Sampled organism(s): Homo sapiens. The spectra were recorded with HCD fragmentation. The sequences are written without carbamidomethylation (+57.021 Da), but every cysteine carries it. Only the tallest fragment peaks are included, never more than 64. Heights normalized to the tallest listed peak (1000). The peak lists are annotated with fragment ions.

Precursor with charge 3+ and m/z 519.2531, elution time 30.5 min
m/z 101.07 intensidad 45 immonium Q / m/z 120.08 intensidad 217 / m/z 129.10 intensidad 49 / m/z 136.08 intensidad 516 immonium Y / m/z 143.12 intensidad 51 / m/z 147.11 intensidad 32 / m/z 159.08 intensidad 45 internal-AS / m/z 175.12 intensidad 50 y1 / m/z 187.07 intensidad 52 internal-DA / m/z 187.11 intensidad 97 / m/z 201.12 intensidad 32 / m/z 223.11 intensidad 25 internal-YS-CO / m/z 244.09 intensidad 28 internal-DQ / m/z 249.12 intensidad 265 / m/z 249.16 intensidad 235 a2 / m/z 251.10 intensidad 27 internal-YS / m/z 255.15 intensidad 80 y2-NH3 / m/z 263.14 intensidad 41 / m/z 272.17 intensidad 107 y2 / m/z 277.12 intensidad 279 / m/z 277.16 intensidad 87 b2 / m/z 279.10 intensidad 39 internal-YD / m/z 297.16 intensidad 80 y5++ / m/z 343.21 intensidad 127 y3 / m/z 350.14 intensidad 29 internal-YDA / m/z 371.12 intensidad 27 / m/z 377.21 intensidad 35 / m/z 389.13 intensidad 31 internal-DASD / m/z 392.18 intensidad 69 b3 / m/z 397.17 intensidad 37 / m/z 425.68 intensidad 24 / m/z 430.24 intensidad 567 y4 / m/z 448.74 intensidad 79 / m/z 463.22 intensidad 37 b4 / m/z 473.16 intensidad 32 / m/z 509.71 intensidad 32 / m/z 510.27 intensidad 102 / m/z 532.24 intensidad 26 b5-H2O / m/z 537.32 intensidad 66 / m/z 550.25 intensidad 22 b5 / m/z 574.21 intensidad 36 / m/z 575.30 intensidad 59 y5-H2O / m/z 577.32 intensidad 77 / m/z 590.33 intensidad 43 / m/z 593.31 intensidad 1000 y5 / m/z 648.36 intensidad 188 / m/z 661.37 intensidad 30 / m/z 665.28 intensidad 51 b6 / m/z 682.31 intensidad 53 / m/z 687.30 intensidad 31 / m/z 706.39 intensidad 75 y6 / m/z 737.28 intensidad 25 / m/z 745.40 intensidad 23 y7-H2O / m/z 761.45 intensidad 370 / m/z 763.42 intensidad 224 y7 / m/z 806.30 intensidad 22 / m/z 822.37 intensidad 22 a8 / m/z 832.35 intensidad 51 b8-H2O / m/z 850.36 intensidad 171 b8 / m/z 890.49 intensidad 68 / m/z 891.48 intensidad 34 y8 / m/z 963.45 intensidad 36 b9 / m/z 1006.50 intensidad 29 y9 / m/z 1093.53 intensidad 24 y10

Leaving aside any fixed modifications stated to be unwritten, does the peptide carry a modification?
No, none.

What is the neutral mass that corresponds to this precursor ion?
Subtract 1.00728 from the m/z and multiply the result by 3: 1554.737 Da.

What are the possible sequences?
IYDASDQGLYSAPR
Conf.: 99%

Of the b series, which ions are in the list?
b2, b3, b4, b5, b6, b8 and b9.

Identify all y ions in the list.
y1, y2, y3, y4, y5, y6, y7, y8, y9 and y10.